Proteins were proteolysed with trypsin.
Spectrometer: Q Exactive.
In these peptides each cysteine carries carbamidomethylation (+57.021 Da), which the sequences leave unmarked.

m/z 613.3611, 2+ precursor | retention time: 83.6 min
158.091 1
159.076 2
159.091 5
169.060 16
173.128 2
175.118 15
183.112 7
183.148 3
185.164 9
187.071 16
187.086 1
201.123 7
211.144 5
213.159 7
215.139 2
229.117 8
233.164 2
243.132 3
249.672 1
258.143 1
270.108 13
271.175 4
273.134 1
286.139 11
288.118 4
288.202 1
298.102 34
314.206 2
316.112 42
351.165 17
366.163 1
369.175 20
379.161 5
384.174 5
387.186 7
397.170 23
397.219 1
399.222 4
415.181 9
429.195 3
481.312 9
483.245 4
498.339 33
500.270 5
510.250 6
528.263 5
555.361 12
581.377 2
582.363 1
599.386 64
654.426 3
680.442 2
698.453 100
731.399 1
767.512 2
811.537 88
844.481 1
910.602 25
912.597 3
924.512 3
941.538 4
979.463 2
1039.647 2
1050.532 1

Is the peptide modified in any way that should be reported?
No modification to report.

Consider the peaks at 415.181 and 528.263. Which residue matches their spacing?
The gap equals 113.082 and corresponds to leucine or isoleucine (L/I), which has a residue mass of 113.084.

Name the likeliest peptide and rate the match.
ADEVIVTPLIR (prob. 99%)

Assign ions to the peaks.
y1 +R: 175.118
y2 +I: 288.202
y4 +PL: 498.339
y5 +T: 599.386
y6 +V: 698.453
y7 +I: 811.537
y8 +V: 910.602
y9 +E: 1039.647
b2 +AD: 187.071
b3 +E: 316.112
b4 +V: 415.181
b5 +I: 528.263
y1-17: 158.091
y2-17: 271.175
y4-17: 481.312
y5-18: 581.377
y5-17: 582.363
y6-18: 680.442
b2-18: 169.060
b3-18: 298.102
b4-18: 397.170
b5-18: 510.250
a2: 159.076
a3: 288.118
a4: 387.186
a5: 500.270
int VT-28: 173.128
int VT-18: 183.112
int PL-28: 183.148
int VI-28: 185.164
int VT: 201.123
int PL: 211.144
int VI: 213.159
int EV: 229.117
int IVT: 314.206

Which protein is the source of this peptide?
ATP citrate lyase, alpha subunit (aclA, A0A0K2G940, Nitrospira moscoviensis), residues 346 to 356.